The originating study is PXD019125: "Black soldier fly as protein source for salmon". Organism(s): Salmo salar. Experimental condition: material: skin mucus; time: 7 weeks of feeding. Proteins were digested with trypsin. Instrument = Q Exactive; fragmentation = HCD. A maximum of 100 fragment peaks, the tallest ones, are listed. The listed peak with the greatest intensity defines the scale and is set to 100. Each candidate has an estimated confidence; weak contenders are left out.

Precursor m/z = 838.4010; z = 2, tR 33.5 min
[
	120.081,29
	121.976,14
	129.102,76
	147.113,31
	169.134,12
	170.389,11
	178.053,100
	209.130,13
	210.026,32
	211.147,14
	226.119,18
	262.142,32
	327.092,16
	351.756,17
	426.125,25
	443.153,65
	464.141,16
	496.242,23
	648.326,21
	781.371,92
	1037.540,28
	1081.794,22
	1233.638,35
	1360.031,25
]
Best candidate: [Acetyl]-GDNNPVKQGVESFDK
Estimated probability: 0.90
Modifications: acetylation on the N-terminus
Calculated mass: 1674.7849 Da
Precursor error: +1.5 ppm
Share of listed intensity explained: 57%
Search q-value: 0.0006
Protein match: Thymosin beta (TYBA, B9EPG7)
Organism: Salmo salar
Precursor neutral mass: 1674.787 Da
Order taken from the database: G1-N4, P5-V6, K7-Q8, G9-E11, S12-F13
Annotation: 120.081 = Imm-F; 129.102 = y1-H2O; 147.113 = y1; 262.142 = y2; 426.125 = b4-NH3; 443.153 = b4; 496.242 = y4; 781.371 = y7; 1037.540 = y9; 1233.638 = y11